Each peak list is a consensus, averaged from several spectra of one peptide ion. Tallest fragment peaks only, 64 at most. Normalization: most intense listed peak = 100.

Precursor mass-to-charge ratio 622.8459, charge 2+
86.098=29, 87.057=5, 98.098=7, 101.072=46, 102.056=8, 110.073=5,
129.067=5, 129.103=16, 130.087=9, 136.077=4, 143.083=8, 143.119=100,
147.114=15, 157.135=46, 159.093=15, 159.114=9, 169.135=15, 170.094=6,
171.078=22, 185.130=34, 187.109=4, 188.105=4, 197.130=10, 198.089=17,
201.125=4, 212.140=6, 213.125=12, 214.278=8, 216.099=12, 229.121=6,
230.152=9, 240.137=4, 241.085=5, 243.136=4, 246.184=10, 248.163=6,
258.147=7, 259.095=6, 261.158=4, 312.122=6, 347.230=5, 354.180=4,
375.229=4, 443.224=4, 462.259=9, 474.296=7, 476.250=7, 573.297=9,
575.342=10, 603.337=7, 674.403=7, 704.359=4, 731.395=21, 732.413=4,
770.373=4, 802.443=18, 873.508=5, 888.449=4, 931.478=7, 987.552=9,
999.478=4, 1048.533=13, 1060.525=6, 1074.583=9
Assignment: [Carbamidomethyl]-LSNAQVIDVTK (99%)
Chemical formula: C53H93N15O19
Calculated mass: 1243.6772 Da
Source protein: Transcription elongation factor GreA (greA, P0A6W5)
Fragment annotation:
* 86.098 = immonium L/I
* 87.057 = immonium N
* 101.072 = immonium Q
* 129.103 = y1-H2O+
* 130.087 = y1-NH3+
* 143.119 = a1+
* 147.114 = y1+
* 230.152 = a2+
* 240.137 = b2-H2O+
* 248.163 = y2+
* 258.147 = b2+
* 347.230 = y3+
* 354.180 = b3-H2O+
* 443.224 = b4+
* 462.259 = y4+
* 575.342 = y5+
* 674.403 = y6+
* 873.508 = y8+
* 987.552 = y9+
* 1074.583 = y10+

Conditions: Species sampled: Escherichia coli. How were the ions fragmented? By HCD.